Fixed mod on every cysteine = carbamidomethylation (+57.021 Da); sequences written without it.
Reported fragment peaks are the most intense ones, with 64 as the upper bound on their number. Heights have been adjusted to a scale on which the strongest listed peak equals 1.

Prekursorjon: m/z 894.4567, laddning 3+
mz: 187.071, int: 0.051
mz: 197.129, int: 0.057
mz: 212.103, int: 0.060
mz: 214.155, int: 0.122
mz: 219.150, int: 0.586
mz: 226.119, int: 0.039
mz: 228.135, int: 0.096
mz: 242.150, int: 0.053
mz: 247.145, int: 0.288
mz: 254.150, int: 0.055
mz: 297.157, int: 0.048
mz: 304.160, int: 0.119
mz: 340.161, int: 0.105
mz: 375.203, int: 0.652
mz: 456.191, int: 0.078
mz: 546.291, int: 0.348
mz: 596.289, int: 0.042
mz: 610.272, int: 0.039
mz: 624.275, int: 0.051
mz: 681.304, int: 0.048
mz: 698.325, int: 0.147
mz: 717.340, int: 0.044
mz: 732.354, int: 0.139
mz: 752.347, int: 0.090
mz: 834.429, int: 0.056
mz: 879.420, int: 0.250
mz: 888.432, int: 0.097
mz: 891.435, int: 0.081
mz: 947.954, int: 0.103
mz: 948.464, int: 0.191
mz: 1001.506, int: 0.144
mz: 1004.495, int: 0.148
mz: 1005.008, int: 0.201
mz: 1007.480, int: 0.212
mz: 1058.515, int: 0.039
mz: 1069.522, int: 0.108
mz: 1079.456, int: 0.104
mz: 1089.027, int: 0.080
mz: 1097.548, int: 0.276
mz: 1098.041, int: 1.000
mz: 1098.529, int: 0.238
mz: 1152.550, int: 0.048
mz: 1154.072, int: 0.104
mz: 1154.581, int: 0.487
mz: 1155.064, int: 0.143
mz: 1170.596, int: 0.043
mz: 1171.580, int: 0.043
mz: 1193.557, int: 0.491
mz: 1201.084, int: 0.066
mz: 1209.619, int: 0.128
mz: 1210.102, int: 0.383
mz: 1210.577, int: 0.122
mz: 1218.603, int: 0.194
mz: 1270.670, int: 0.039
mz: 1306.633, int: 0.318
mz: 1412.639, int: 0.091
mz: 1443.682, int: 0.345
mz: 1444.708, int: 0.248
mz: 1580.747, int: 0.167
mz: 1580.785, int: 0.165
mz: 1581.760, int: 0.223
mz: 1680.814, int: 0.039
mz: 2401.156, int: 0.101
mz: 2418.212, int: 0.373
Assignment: FVQIGELNTVHHLWQFADLEER, 99%
Mods: none
Molecular formula: C123H181N33O35
Theoretical neutral mass: 2680.3398 Da
Precursor mass error: +3.2 ppm
Share of listed intensity explained: 53%
Bonds covered: 14 of 21
Measured neutral mass: 2680.348 Da
Termini: one end was not made by the enzyme
Peak identities:
375.20 → b3
219.15 → a2
1193.56 → y9
2418.21 → y20-NH3
546.29 → y4
1443.68 → y11
1306.63 → y10
247.15 → b2
1097.55 → y18^2
879.42 → y7
1581.76 → y12 iso1
1007.48 → y8
948.46 → y15^2 iso1
1580.75 → y12
1004.50 → y16^2
732.35 → y6
1209.62 → y20-NH3^2
214.16 → int(QI-CO)
304.16 → y2
1154.07 → y19^2
947.95 → y15^2
228.14 → int(VQ)
1089.03 → y18-NH3^2
242.15 → int(QI)
187.07 → int(GE)

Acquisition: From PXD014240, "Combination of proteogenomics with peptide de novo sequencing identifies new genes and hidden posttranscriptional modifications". Organism of origin: Sordaria macrospora. Experimental condition: strain: R19027 (wild type); genotype: wild type; genome: PRJNA391581; material: mycelium; time: 7 days; medium: BMM liquid medium; method: trypsin digestion, pH 8. Enzymatic digestion was performed using trypsin.